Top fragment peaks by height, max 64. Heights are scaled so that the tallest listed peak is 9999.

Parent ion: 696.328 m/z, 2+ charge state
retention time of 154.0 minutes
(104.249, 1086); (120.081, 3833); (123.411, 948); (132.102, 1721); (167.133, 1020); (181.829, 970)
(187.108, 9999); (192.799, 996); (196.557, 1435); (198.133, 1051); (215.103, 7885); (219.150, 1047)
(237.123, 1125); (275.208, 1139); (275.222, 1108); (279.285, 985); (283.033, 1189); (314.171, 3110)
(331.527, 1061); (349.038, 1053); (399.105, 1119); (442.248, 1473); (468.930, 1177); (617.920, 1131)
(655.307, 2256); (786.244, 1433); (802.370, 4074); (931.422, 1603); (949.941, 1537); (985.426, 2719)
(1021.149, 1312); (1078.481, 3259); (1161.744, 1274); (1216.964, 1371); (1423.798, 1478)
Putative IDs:
#1 DVVFEFPEFQL with a sodium ion in place of a proton (+21.982 Da) (unlocalised) | 0.90
Species: Sparus aurata
Observed mass: 1390.641 Da
Assigned peaks:
y1	132.102
y5	655.307
y6	802.370
y7	931.422
y8	1078.481
b2	215.103
b3	314.171
b8	985.426
a2	187.108
immonium F	120.081

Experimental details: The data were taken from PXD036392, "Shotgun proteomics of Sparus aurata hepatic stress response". The sample under study is from Sparus aurata. Recorded for this sample: material: liver; trial: overcrowding; time: 54 days. The digest was prepared with trypsin. Mass spectrometer: Q Exactive.